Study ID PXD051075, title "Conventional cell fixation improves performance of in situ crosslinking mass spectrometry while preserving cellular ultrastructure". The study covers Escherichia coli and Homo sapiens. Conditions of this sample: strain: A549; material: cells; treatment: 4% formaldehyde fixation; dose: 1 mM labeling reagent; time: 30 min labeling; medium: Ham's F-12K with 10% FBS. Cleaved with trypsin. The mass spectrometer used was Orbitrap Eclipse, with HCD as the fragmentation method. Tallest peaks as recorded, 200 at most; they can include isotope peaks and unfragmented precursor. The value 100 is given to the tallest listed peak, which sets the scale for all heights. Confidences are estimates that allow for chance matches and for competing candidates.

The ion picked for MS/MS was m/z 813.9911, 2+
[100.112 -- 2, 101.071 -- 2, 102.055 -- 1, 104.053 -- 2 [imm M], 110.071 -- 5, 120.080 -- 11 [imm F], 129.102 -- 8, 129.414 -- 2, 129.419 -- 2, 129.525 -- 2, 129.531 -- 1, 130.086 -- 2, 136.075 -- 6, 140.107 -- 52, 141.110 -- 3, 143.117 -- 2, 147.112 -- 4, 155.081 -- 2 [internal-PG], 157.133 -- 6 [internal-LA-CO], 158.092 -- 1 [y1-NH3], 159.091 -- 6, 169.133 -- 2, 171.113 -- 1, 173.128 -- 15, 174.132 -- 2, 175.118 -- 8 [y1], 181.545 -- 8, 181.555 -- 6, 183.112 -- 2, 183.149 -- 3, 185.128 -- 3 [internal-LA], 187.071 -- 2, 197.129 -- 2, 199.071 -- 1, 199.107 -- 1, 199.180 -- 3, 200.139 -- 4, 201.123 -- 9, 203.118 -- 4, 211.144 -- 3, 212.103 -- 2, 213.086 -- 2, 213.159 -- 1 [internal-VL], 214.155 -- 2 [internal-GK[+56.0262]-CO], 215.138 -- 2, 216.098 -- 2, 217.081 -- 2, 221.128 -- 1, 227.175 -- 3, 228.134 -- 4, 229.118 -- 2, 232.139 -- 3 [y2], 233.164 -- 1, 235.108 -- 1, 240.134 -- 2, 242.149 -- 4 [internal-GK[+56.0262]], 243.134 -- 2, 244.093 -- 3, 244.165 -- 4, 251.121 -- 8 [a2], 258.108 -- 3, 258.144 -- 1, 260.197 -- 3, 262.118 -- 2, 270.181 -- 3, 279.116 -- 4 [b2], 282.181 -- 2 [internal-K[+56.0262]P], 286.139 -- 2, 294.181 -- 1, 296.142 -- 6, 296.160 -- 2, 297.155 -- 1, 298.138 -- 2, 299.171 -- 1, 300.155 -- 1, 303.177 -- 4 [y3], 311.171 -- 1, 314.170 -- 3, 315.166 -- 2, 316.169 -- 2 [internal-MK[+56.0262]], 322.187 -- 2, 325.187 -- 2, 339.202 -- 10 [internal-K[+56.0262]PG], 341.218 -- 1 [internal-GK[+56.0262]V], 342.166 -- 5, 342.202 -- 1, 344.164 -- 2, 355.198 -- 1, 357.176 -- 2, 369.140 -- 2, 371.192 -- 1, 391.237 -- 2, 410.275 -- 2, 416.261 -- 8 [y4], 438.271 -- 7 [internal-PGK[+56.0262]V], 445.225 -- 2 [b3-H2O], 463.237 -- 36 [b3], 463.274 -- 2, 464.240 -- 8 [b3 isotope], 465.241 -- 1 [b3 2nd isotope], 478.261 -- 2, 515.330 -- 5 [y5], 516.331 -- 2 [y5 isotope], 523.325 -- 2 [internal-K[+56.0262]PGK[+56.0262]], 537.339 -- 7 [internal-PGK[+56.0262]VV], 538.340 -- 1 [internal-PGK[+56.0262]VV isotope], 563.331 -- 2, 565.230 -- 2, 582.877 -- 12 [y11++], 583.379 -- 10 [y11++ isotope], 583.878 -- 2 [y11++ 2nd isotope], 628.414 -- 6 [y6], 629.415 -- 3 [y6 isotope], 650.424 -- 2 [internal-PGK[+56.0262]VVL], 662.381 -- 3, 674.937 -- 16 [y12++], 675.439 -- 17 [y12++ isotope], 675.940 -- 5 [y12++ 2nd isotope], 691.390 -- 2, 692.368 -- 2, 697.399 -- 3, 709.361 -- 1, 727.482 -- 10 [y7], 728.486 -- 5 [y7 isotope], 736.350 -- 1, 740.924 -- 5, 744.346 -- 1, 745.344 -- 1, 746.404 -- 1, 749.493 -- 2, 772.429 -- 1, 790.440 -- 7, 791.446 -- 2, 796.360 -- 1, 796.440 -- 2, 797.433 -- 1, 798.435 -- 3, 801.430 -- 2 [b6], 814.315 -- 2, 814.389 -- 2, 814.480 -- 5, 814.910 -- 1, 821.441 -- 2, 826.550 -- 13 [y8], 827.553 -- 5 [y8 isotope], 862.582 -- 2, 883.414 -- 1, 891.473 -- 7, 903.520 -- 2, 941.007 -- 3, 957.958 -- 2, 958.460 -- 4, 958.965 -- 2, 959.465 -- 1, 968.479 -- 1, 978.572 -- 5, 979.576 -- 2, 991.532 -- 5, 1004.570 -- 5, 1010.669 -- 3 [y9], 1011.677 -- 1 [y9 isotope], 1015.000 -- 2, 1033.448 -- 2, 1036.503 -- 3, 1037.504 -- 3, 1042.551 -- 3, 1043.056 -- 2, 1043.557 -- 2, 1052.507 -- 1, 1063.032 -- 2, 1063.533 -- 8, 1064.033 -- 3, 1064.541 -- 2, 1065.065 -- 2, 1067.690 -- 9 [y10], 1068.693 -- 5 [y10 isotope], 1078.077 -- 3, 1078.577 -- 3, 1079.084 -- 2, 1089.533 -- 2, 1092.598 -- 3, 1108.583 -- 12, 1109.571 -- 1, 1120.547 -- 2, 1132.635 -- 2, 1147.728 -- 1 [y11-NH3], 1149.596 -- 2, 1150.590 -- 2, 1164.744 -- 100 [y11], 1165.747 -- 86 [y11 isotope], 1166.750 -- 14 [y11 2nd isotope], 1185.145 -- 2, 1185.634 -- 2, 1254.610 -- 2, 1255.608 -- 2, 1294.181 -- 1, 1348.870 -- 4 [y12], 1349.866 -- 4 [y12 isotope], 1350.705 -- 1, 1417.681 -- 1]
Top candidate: FMK[+56.0262]PGK[+56.0262]VVLVLAGR
How sure: 90%
Runners-up: none
Modified residues: propionylation on K3 and propionylation on K6
Explained intensity: 52%
Bonds covered: 12 of 13
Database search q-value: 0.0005